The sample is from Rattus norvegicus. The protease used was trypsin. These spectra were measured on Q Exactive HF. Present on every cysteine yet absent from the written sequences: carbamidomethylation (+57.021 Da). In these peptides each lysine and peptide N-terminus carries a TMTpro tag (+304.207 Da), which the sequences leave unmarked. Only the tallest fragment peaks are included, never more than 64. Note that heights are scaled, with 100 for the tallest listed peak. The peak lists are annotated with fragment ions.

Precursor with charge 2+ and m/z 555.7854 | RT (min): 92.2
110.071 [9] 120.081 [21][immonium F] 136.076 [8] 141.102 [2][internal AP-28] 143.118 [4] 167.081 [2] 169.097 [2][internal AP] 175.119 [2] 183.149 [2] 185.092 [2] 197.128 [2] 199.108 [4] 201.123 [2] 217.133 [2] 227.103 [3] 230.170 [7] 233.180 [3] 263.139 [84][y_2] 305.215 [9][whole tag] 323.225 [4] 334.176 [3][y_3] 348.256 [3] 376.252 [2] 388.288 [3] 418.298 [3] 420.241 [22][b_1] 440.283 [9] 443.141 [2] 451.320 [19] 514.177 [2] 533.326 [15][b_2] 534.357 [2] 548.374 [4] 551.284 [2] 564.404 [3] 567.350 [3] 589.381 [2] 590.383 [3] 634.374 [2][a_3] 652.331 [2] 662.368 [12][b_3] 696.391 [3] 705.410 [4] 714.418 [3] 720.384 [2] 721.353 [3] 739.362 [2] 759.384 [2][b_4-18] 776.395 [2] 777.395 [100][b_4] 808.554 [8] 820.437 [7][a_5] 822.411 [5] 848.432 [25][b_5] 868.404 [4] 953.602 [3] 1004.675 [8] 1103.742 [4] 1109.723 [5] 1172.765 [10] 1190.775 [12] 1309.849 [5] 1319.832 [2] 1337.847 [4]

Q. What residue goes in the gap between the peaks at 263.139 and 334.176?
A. Here the gap is 71.037, a match for alanine (A) with its residue mass of 71.037.

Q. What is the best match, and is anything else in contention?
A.
- DLEDAPF (prob. 90%)

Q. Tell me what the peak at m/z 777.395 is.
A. At m/z 777.395 the ion is b_4, which denotes the first 4 residues (DLED), charge 1+.

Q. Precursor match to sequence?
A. theoretical_mz=555.7855; error=-0.3 ppm.

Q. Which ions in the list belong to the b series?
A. b1, b2, b3, b4 and b5.